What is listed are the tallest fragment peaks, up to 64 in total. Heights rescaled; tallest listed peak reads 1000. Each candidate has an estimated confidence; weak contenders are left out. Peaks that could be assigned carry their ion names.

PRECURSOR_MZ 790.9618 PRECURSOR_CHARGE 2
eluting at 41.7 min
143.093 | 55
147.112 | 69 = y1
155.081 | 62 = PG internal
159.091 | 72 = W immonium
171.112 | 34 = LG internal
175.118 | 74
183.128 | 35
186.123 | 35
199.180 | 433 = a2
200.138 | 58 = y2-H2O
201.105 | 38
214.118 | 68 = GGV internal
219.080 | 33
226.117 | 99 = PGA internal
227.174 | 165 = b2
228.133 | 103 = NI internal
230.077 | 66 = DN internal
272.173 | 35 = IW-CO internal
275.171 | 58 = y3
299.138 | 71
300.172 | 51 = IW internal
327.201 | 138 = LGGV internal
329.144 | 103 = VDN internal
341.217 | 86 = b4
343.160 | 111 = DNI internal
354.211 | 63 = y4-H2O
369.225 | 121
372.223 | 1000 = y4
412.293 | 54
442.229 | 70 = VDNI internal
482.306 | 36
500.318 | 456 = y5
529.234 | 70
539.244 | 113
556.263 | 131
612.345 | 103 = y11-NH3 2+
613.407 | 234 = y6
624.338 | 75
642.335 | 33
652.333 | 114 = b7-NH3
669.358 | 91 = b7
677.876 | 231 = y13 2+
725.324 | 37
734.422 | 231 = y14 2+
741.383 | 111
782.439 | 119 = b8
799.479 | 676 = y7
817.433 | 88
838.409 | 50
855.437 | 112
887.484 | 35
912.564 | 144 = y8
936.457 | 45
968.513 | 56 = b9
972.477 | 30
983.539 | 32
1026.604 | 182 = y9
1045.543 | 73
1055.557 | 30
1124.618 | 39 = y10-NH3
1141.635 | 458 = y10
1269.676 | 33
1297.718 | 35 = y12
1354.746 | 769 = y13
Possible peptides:
#1 ILGGVDNIWIKPGAK (high, 99%)
Modifications: none
Molecular formula: C74H121N19O19
Calculated monoisotopic mass: 1579.9086 Da
Share of listed intensity explained: 81%
Bond coverage: 13 of 14
Order taken from the database: G13-A14

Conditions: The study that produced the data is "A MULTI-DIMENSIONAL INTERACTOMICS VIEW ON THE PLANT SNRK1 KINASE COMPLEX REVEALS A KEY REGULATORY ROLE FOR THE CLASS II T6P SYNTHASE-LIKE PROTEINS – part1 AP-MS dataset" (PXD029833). Sample species: Arabidopsis thaliana. Digestion of the proteins employed trypsin.